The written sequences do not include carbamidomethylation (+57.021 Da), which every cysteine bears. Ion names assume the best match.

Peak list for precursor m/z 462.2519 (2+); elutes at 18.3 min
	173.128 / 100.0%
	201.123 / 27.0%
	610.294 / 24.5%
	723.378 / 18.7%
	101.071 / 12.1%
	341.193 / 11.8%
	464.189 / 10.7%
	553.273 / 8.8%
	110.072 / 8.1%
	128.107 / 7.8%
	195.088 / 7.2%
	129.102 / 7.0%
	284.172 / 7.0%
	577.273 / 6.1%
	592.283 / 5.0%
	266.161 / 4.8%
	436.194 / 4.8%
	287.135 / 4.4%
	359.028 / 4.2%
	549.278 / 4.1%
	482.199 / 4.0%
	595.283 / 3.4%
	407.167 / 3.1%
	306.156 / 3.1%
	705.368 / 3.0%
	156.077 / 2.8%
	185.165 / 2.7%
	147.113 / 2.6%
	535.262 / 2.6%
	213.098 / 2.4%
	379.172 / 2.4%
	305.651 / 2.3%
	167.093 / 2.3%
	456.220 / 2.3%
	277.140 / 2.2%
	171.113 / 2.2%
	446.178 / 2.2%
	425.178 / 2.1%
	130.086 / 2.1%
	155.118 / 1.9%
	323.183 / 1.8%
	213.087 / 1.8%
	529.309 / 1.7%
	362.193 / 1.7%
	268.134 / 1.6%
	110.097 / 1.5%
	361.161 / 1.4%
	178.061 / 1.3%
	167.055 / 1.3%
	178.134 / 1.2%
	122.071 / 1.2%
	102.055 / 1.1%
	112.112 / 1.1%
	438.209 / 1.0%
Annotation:
mz,ion
147.113,y1 +K
284.172,y2 +H
341.193,y3 +G
456.220,y4 +D
553.273,y5 +P
277.140,y5++
610.294,y6 +G
305.651,y6++
723.378,y7 +I
362.193,y7++
201.123,b2 +TV
129.102,y1-H2O
130.086,y1-NH3
266.161,y2-H2O
323.183,y3-H2O
438.209,y4-H2O
535.262,y5-H2O
268.134,y5-H2O++
592.283,y6-H2O
705.368,y7-H2O
173.128,a2
167.093,internal-GH-CO
171.113,internal-IG
195.088,internal-GH
213.087,internal-PD
407.167,internal-PDGH
110.072,Imm-H
Possible identities:
1) TVIGPDGHK (prob. 99%)
PTMs: none; Elemental formula: C40H66N12O13; Intensity explained: 74%; Backbone bonds with an ion: 7 of 8

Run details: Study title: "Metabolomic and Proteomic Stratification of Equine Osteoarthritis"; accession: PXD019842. The sample originates from Equus caballus. Recorded for this sample: material: synovial fluid; extract: ProteoMiner depleted. The protein sample was treated with trypsin for digestion. Instrument for these spectra: Q Exactive.